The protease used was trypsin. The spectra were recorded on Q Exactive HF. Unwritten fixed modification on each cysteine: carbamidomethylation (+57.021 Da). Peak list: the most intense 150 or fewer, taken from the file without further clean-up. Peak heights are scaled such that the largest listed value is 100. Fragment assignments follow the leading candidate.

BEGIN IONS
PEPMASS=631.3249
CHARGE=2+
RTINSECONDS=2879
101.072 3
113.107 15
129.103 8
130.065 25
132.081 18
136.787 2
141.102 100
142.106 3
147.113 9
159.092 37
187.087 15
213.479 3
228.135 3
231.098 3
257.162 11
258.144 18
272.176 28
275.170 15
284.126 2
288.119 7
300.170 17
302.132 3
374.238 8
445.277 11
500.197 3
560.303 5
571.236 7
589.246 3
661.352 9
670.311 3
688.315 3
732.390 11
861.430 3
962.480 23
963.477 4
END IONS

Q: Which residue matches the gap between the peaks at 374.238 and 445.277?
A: The distance between the peaks is 71.039, which fits the residue mass of alanine (A), 71.037.

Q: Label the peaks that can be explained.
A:
* 101.072 = immonium Q
* 129.103 = y(1)-H2O+
* 147.113 = y(1)+
* 159.092 = immonium W
* 228.135 = int VQ
* 231.098 = int TE
* 257.162 = y(2)-H2O+
* 258.144 = y(2)-NH3+
* 272.176 = a(2)+
* 275.170 = y(2)+
* 284.126 = int TEA-H2O
* 288.119 = int ATD
* 300.170 = b(2)+
* 302.132 = int TEA
* 374.238 = y(3)+
* 445.277 = y(4)+
* 560.303 = y(5)+
* 661.352 = y(6)+
* 732.390 = y(7)+
* 861.430 = y(8)+
* 962.480 = y(9)+
* 963.477 = y(9)+ M+1

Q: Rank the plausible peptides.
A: {"IWTEATDAVQK": "confident"}

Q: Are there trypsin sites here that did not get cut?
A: No missed sites.